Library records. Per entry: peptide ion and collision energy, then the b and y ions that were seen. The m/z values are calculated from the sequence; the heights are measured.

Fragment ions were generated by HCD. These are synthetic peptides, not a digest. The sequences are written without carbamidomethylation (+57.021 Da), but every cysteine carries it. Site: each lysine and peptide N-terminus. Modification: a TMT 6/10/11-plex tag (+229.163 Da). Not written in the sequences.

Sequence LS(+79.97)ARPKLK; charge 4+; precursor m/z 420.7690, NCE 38
315.2283	5 <y4³⁺>
343.2543	6 <b1>
367.2621	3 <y5³⁺>
369.1991	1 <b4²⁺>
376.2757	18 <y1>
390.9411	29 <y6³⁺>
423.8125	14 <y3²⁺>
472.3389	100 <y4²⁺>
489.3598	13 <y2>

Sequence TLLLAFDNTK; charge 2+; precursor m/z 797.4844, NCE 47
331.2179	100 <b1>
376.2757	24 <y1>
444.3019	84 <b2>
477.3234	12 <y2>
557.3860	53 <b3>
591.3663	13 <y3>
670.4701	18 <b4>
706.3933	4 <y4>
741.5072	7 <b5>
853.4617	3 <y5>
924.4988	4 <y6>
1003.6025	2 <b7>
1037.5829	1 <y7>

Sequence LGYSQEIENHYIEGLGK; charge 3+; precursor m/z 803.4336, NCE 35
343.2543	11 <b1>
376.2757	34 <y1>
433.2972	48 <y2>
546.3813	22 <y3>
563.3391	16 <b3>
573.3295	12 <y8²⁺>
603.4027	83 <y4>
700.8540	82 <b10²⁺>
732.4453	93 <y5>
778.4297	19 <b5>
782.3857	59 <b11²⁺>
838.9277	25 <b12²⁺>
845.5294	100 <y6>
903.4490	27 <b13²⁺>
907.4723	52 <b6>
1008.5927	57 <y7>
1020.5563	30 <b7>
1149.5989	23 <b8>
1263.6418	61 <b9>

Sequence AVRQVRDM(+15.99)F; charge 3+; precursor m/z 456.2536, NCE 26
166.0863	94 <y1>
278.6920	100 <b3²⁺>
301.2073	44 <b1>
313.1216	28 <y2>
342.7213	22 <b4²⁺>
392.2556	39 <b5²⁺>
400.2757	56 <b2>
470.3061	28 <b6²⁺>
527.8196	89 <b7²⁺>
584.2497	39 <y4>
683.3181	39 <y5>
811.3767	39 <y6>

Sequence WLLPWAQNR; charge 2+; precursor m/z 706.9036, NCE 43
175.1190	49 <y1>
289.1619	7 <y2>
416.2495	100 <b1>
488.2576	6 <y4>
529.3336	86 <b2>
642.4177	88 <b3>
674.3369	7 <y5>
771.3896	53 <y6>
884.4737	19 <y7>
925.5497	6 <b5>
997.5578	22 <y8>

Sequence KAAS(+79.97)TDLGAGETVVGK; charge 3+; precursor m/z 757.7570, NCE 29
294.2177	5 <b1²⁺>
365.2548	9 <b3²⁺>
376.2757	82 <y1>
433.2972	99 <y2>
532.3656	100 <y3>
556.7913	46 <b6²⁺>
613.3333	25 <b7²⁺>
631.4340	35 <y4>
641.8441	24 <b8²⁺>
677.3626	32 <b9²⁺>
705.8734	10 <b10²⁺>
732.4817	45 <y5>
770.3947	21 <b11²⁺>
870.4527	15 <b13²⁺>
918.5458	32 <y7>
919.9869	13 <b14²⁺>
1046.6044	16 <y9>
1159.6884	16 <y10>

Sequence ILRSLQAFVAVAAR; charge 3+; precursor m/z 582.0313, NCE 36
175.1190	85 <y1>
306.7234	12 <b3²⁺>
343.2543	38 <b1>
350.2394	7 <b4²⁺>
406.7814	8 <b5²⁺>
416.2616	13 <y4>
456.3383	10 <b2>
470.8107	20 <b6²⁺>
487.2987	36 <y5>
506.3293	16 <b7²⁺>
579.8635	36 <b8²⁺>
586.3671	32 <y6>
629.3976	54 <b9²⁺>
664.9162	100 <b10²⁺>
714.4504	41 <b11²⁺>
733.4355	38 <y7>
749.9690	21 <b12²⁺>
785.4875	23 <b13²⁺>
804.4727	34 <y8>
932.5312	15 <y9>
1011.6512	8 <b7>

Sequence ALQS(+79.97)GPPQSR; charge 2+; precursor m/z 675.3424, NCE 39
175.1190	63 <y1>
262.1510	16 <y2>
301.2073	100 <b1>
390.2096	4 <y3>
414.2914	60 <b2>
487.2623	12 <y4>
542.3500	35 <b3>
584.3151	32 <y5>
641.3365	61 <y6>
766.3698	2 <b5>

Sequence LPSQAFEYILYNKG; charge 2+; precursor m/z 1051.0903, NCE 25
343.2543	100 <b1>
433.2972	7 <y2>
547.3401	17 <y3>
655.3976	8 <b4>
710.4034	15 <y4>
726.4348	7 <b5>
823.4875	16 <y5>
873.5032	5 <b6>
879.9669	35 <y13²⁺>
936.5716	8 <y6>
1002.5458	11 <b7>
1013.5743	32 <b13²⁺>
1099.6349	7 <y7>
1165.6091	5 <b8>
1228.6775	6 <y8>
1278.6931	13 <b9>
1375.7460	5 <y9>
1391.7772	4 <b10>
1758.9264	25 <y13>

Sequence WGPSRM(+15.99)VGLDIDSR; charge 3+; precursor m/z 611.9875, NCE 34
175.1190	5 <y1>
262.1510	100 <y2>
407.2321	6 <b5²⁺>
416.2495	4 <b1>
473.2710	4 <b2>
490.2620	11 <y4>
605.2889	3 <y5>
657.3558	1 <b4>
672.8502	10 <b10²⁺>
709.8564	1 <y13²⁺>
718.3730	1 <y6>
729.3923	1 <b11²⁺>
775.3945	6 <y7>
786.9057	20 <b12²⁺>
830.4218	1 <b13²⁺>
874.4629	2 <y8>